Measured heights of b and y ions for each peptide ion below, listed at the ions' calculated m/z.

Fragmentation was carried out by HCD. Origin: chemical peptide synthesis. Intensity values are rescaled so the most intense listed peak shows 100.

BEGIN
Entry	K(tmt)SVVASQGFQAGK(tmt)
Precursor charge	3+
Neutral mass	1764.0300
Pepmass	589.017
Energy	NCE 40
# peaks
322.221=7.0 (b(4)++) | 376.276=45.0 (y(1)) | 433.297=100.0 (y(2)) | 445.297=30.0 (b(2)) | 493.795=8.0 (b(8)++) | 504.334=97.0 (y(3)) | 544.366=90.0 (b(3)) | 567.329=9.0 (b(9)++)
632.393=40.0 (y(4)) | 643.434=59.0 (b(4)) | 666.877=16.0 (b(11)++) | 714.471=33.0 (b(5)) | 779.461=12.0 (y(5)) | 801.503=12.0 (b(6)) | 836.483=27.0 (y(6)) | 929.562=8.0 (b(7))
986.583=11.0 (b(8))
END

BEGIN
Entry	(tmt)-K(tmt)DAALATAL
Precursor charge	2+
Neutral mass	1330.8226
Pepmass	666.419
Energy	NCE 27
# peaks
132.102=1.0 (y(1)) | 203.139=4.0 (y(2)) | 304.187=4.0 (y(3)) | 375.224=2.0 (y(4)) | 422.768=8.0 (b(4)++) | 479.310=26.0 (b(5)++) | 514.829=49.0 (b(6)++) | 565.353=85.0 (b(7)++)
600.871=100.0 (b(8)++) | 630.382=2.0 (y(7)) | 702.455=4.0 (b(2)) | 773.492=1.0 (b(3)) | 844.529=4.0 (b(4)) | 957.613=5.0 (b(5)) | 1028.651=8.0 (b(6)) | 1129.698=1.0 (b(7))
END

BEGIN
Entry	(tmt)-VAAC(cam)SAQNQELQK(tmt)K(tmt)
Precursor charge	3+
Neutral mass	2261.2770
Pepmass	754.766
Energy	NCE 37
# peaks
329.239=100.0 (b(1)) | 367.270=10.8 (y(2)++) | 376.276=81.1 (y(1)) | 400.276=74.3 (b(2)) | 431.300=20.3 (y(3)++) | 471.313=59.5 (b(3)) | 487.842=41.9 (y(4)++) | 552.363=16.2 (y(5)++)
616.392=21.6 (y(6)++) | 631.344=52.7 (b(4)) | 673.414=24.3 (y(7)++) | 718.376=58.1 (b(5)) | 733.534=40.6 (y(2)) | 737.443=17.6 (y(8)++) | 772.962=14.9 (y(9)++) | 789.413=67.6 (b(6))
816.478=18.9 (y(10)++) | 861.592=41.9 (y(3)) | 896.493=27.0 (y(11)++) | 917.471=45.9 (b(7)) | 932.012=29.7 (y(12)++) | 944.012=21.6 (b(13)++) | 967.530=62.2 (y(13)++) | 974.676=44.6 (y(4))
1031.514=25.7 (b(8)) | 1103.719=31.1 (y(5)) | 1159.573=10.8 (b(9)) | 1231.777=13.5 (y(6)) | 1288.615=24.3 (b(10)) | 1345.820=17.6 (y(7)) | 1401.699=8.1 (b(11)) | 1473.879=8.1 (y(8))
1529.758=9.5 (b(12)) | 1544.916=5.4 (y(9)) | 1631.948=6.8 (y(10)) | 1934.053=4.1 (y(13))
END

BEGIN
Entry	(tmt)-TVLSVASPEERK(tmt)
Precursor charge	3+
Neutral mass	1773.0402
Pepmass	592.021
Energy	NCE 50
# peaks
266.692=10.0 (y(2)++) | 331.218=100.0 (b(1)) | 376.276=59.0 (y(1)) | 430.286=90.0 (b(2)) | 444.261=5.0 (y(5)++) | 487.777=1.0 (y(6)++) | 523.296=3.0 (y(7)++) | 532.377=10.0 (y(2))
543.370=74.0 (b(3)) | 616.346=3.0 (y(9)++) | 630.402=93.0 (b(4)) | 661.419=12.0 (y(3)) | 729.471=18.0 (b(5)) | 790.462=1.0 (y(4)) | 887.540=11.0 (b(7)) | 974.547=5.0 (y(6))
1045.584=10.0 (y(7)) | 1144.652=4.0 (y(8)) | 1231.684=9.0 (y(9)) | 1344.768=3.0 (y(10))
END

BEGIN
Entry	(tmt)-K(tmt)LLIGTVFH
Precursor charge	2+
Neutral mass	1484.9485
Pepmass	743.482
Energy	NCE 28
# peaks
156.077=100.0 (y(1)) | 303.145=60.0 (y(2)) | 402.214=6.0 (y(3)) | 463.844=4.0 (b(4)++) | 492.355=3.0 (b(5)++) | 503.261=2.0 (y(4)) | 542.878=29.0 (b(6)++) | 560.283=11.0 (y(5))
587.428=10.0 (b(1)) | 592.413=80.0 (b(7)++) | 665.947=93.0 (b(8)++) | 673.367=5.0 (y(6)) | 700.512=5.0 (b(2)) | 786.451=3.0 (y(7)) | 813.596=8.0 (b(3)) | 899.535=1.0 (y(8))
926.680=11.0 (b(4)) | 983.702=4.0 (b(5)) | 1084.749=10.0 (b(6)) | 1183.818=20.0 (b(7)) | 1330.886=27.0 (b(8))
END

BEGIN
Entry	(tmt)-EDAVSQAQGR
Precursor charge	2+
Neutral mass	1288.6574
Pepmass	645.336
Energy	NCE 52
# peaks
175.119=36.0 (y(1)) | 232.140=13.0 (y(2)) | 359.213=20.0 (b(1)) | 360.199=6.0 (y(3)) | 431.236=8.0 (y(4)) | 474.240=100.0 (b(2)) | 545.277=80.0 (b(3)) | 559.295=3.0 (y(5))
644.345=28.0 (b(4)) | 646.327=5.0 (y(6)) | 731.377=13.0 (b(5)) | 745.395=2.0 (y(7)) | 816.432=11.0 (y(8)) | 859.436=3.0 (b(6)) | 931.459=1.0 (y(9))
END

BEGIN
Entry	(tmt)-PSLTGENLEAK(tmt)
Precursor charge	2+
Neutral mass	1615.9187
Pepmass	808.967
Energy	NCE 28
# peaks
376.276=62.0 (y(1)) | 414.255=39.0 (b(2)) | 447.313=100.0 (y(2)) | 527.339=63.0 (b(3)) | 576.355=35.0 (y(3)) | 628.387=52.0 (b(4)) | 685.408=15.0 (b(5)) | 689.440=18.0 (y(4))
803.482=33.0 (y(5)) | 814.451=36.0 (b(6)) | 928.494=21.0 (b(7)) | 989.547=44.0 (y(7)) | 1090.594=44.0 (y(8)) | 1170.620=54.0 (b(9)) | 1241.657=17.0 (b(10)) | 1290.710=15.0 (y(10))
END

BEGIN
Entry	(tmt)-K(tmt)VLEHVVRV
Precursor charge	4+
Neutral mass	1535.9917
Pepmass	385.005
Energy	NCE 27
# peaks
236.666=3.0 (y(4)++) | 274.187=10.0 (y(2)) | 294.218=2.0 (b(1)++) | 305.195=13.0 (y(5)++) | 343.752=11.0 (b(2)++) | 355.899=27.0 (b(5)+++) | 373.256=48.0 (y(3)) | 388.922=3.0 (b(6)+++)
400.294=21.0 (b(3)++) | 464.815=100.0 (b(4)++) | 472.324=37.0 (y(4)) | 533.345=25.0 (b(5)++) | 609.383=4.0 (y(5)) | 928.623=1.0 (b(4))
END

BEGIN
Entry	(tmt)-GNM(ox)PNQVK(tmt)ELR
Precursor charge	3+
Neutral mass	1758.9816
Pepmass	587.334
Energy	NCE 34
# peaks
175.119=42.0 (y(1)) | 287.192=4.0 (b(1)) | 288.203=100.0 (y(2)) | 387.755=1.0 (y(4)++) | 401.235=12.0 (b(2)) | 417.246=4.0 (y(3)) | 437.290=4.0 (y(5)++) | 501.319=6.0 (y(6)++)
548.270=21.0 (b(3)) | 606.867=26.0 (y(8)++) | 672.379=6.0 (b(8)++) | 680.384=2.0 (y(9)++) | 736.900=44.0 (b(9)++) | 737.406=27.0 (y(10)++) | 774.503=4.0 (y(4)) | 793.442=14.0 (b(10)++)
873.572=2.0 (y(5)) | 887.424=1.0 (b(6))
END

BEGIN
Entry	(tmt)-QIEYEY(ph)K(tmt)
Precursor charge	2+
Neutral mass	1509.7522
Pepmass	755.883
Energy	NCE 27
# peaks
358.229=92.0 (b(1)) | 376.276=17.0 (y(1)) | 471.313=74.0 (b(2)) | 600.355=100.0 (b(3)) | 619.305=37.0 (y(2)) | 748.348=18.0 (y(3)) | 763.419=23.0 (b(4)) | 892.461=29.0 (b(5))
911.411=61.0 (y(4)) | 1040.454=27.0 (y(5)) | 1135.491=10.0 (b(6)) | 1153.538=57.0 (y(6))
END

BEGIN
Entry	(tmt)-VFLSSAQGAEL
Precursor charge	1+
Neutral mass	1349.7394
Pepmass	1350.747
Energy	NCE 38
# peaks
329.239=100.0 (b(1)) | 476.307=92.0 (b(2)) | 589.391=36.0 (b(3)) | 676.423=27.0 (b(4)) | 763.455=20.0 (b(5)) | 834.492=7.0 (b(6)) | 962.551=4.0 (b(7)) | 1019.572=3.0 (b(8))
END

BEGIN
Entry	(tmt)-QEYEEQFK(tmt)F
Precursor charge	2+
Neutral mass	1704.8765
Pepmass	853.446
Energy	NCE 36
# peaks
358.229=82.0 (b(1)) | 487.271=90.0 (b(2)) | 523.344=53.0 (y(2)) | 650.335=47.0 (b(3)) | 670.413=59.0 (y(3)) | 770.906=53.0 (b(8)++) | 779.377=87.0 (b(4)) | 798.471=52.0 (y(4))
908.420=100.0 (b(5)) | 927.514=47.0 (y(5)) | 1036.479=96.0 (b(6)) | 1056.556=42.0 (y(6)) | 1183.547=73.0 (b(7)) | 1219.620=59.0 (y(7)) | 1348.662=51.0 (y(8))
END

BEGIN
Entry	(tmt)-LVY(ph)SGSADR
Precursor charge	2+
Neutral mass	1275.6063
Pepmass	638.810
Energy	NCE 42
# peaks
175.119=100.0 (y(1)) | 290.146=9.0 (y(2)) | 343.254=49.0 (b(1)) | 361.183=8.0 (y(3)) | 418.153=3.0 (y(7)++) | 442.323=35.0 (b(2)) | 448.215=7.0 (y(4)) | 505.237=8.0 (y(5))
592.269=10.0 (y(6)) | 685.352=10.0 (b(3)) | 772.384=5.0 (b(4)) | 829.406=7.0 (b(5)) | 835.298=7.0 (y(7)) | 934.367=9.0 (y(8)) | 987.475=1.0 (b(7)) | 1102.502=11.0 (b(8))
END

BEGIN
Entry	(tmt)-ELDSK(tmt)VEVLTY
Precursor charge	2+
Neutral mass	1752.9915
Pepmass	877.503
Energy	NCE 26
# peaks
283.129=4.0 (y(2)) | 359.213=6.0 (b(1)) | 396.213=1.0 (y(3)) | 472.297=3.0 (b(2)) | 516.310=4.0 (b(5)++) | 565.845=8.0 (b(6)++) | 587.324=27.0 (b(3)) | 630.366=39.0 (b(7)++)
674.356=1.0 (b(4)) | 679.900=64.0 (b(8)++) | 736.442=100.0 (b(9)++) | 786.966=69.0 (b(10)++) | 1031.614=1.0 (b(5)) | 1130.682=2.0 (b(6)) | 1167.682=15.0 (y(8)) | 1259.725=3.0 (b(7))
1282.709=2.0 (y(9)) | 1358.793=2.0 (b(8)) | 1395.793=3.0 (y(10)) | 1471.877=2.0 (b(9))
END